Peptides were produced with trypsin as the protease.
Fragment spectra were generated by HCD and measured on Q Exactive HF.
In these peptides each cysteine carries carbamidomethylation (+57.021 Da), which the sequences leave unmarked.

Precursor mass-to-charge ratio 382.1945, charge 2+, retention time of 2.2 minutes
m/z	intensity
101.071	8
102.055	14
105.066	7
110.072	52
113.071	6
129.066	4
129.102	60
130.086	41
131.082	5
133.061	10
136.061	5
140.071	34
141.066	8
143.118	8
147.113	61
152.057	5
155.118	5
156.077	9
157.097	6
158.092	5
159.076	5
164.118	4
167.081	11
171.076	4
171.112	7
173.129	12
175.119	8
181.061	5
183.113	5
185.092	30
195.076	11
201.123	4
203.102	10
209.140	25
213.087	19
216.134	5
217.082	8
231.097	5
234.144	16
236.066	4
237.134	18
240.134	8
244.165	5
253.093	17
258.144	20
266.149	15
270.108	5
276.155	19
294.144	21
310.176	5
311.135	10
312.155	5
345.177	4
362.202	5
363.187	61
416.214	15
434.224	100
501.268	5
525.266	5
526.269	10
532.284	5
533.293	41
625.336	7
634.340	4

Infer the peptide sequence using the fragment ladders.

The neutral mass is 762.374 Da for the 2+ precursor at m/z 382.1945.

y ladder from the C-terminus, baseline water + proton = 19.018:
y1 147.113: +128.095 = K
y2 276.155: +129.042 = E
y3 363.187: +87.032 = S
y4 434.224: +71.037 = A
y5 533.293: +99.069 = V
y6 634.340: +101.047 = T
Delta (MH+ - last y): 129.04 = E

The peptide ETVASEK is the match, with a theoretical mass of 762.376 Da.

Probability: 99%
Ions assigned: 102.055: a1, 129.102: y1-H2O, 130.086: y1-NH3, 131.082: int(AS-CO), 141.066: int(AS-H2O), 143.118: int(VA-CO), 147.113: y1, 159.076: int(AS), 171.112: int(VA), 173.129: int(TV-CO), 183.113: int(TV-H2O), 201.123: int(TV), 203.102: a2, 213.087: b2-H2O, 217.082: int(SE), 231.097: b2, 258.144: y2-H2O, 276.155: y2, 312.155: b3-H2O, 345.177: y3-H2O, 363.187: y3, 416.214: y4-H2O, 434.224: y4, 533.293: y5, 634.340: y6